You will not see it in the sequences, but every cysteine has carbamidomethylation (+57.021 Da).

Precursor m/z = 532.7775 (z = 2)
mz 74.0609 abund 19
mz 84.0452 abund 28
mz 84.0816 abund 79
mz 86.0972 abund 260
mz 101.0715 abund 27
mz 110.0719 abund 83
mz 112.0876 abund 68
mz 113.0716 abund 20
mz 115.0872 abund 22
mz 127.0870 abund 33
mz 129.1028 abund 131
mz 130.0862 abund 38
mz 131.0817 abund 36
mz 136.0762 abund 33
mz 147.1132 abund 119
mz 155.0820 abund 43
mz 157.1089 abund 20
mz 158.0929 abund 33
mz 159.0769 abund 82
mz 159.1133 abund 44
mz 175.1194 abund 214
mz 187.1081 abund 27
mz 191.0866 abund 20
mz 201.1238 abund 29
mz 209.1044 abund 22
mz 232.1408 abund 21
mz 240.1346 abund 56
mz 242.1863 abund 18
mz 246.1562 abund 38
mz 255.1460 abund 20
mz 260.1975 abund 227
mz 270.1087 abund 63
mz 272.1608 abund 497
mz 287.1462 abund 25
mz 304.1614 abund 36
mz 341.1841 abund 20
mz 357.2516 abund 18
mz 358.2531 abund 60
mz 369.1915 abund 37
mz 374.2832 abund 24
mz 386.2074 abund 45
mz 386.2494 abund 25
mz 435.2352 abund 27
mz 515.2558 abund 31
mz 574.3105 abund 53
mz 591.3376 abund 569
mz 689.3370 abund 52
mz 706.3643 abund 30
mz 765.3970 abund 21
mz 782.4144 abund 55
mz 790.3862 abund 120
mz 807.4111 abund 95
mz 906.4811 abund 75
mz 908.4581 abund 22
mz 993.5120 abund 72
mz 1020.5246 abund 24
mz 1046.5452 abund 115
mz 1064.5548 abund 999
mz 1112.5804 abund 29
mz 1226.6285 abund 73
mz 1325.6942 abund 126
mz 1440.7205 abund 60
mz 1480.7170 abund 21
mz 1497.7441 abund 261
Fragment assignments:
y1 +R: 175.1194
y4 +YRP: 591.3376
y5 +D: 706.3643
y6 +T: 807.4111
y7 +V: 906.4811
y8 +S: 993.5120
b2 +AS: 159.0769
y1-18: 157.1089
y1-17: 158.0929
y2-17: 255.1460
y4-17: 574.3105
y5-17: 689.3370
y6-17: 790.3862
b3-18: 240.1346
b4-18: 341.1841
a2: 131.0817
p: 1064.5548
imm T: 74.0609
imm R-17: 112.0876
imm Y: 136.0762
Putative peptide: ASVTDYRPR (98%)
Formula: C45H73N15O15
Precursor error: -0.6 ppm
Intensity explained: 47%
From protein: DUF4239 domain-containing protein (SRIMR7_05065, A0ABY3YU19)
Residues: 138-146
Taxon: Streptomyces rimosus
Observed mass: 1063.540 Da
Residues whose order the peaks leave open: Y6-P8

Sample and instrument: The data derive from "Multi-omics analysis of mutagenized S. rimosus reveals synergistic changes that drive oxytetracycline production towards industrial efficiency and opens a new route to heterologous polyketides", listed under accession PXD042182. Sample origin: Streptomyces rimosus subsp. rimosus. Sample conditions: material: cells. Cleaved with trypsin. These spectra were measured on Q Exactive HF. Peaks come from MaxQuant's processed lists, in which most multiply charged fragments are given as 1+.